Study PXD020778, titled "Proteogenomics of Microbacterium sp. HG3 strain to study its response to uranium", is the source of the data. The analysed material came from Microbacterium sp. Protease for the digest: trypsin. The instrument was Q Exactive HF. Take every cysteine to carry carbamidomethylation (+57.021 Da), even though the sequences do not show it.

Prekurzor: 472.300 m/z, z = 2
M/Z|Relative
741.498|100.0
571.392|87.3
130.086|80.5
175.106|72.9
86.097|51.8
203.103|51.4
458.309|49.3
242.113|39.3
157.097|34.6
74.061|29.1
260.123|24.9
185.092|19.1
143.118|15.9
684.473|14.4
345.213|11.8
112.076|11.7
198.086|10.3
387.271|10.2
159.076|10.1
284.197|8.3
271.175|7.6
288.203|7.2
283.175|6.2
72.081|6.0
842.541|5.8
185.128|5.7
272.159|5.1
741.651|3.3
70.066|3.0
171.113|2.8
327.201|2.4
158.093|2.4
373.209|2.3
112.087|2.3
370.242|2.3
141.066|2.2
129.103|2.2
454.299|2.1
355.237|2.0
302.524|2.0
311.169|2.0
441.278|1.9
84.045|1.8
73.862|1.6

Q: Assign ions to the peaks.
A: y(2) +LR = 288.203, y(3) +V = 387.271, y(4) +A = 458.309, y(5) +L = 571.392, y(6) +I = 684.473, y(7) +G = 741.498, y(8) +T = 842.541, b(2) +TT = 203.103, b(3) +G = 260.123, b(4) +I = 373.209, y(1)-NH3 = 158.093, y(2)-NH3 = 271.175, y(3)-NH3 = 370.242, y(4)-NH3 = 441.278, b(2)-H2O = 185.092, b(3)-H2O = 242.113, a(1) = 74.061, a(2) = 175.106, a(4) = 345.213, internal-TG-H2O = 141.066, internal-GI-CO = 143.118, internal-TG = 159.076, internal-GI = 171.113, internal-LA = 185.128, internal-TGI = 272.159, internal-GIL = 284.197, internal-GILA = 355.237, imm V = 72.081, imm L/I = 86.097, imm R-NH3 = 112.087

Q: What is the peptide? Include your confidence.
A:
1. TTGILAVLR | confident

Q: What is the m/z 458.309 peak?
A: The ion y(4) gives the peak at m/z 458.309; it corresponds to the last 4 residues (AVLR), charge 1+.

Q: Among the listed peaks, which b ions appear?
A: b2, b3 and b4.

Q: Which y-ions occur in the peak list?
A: y2, y3, y4, y5, y6, y7 and y8.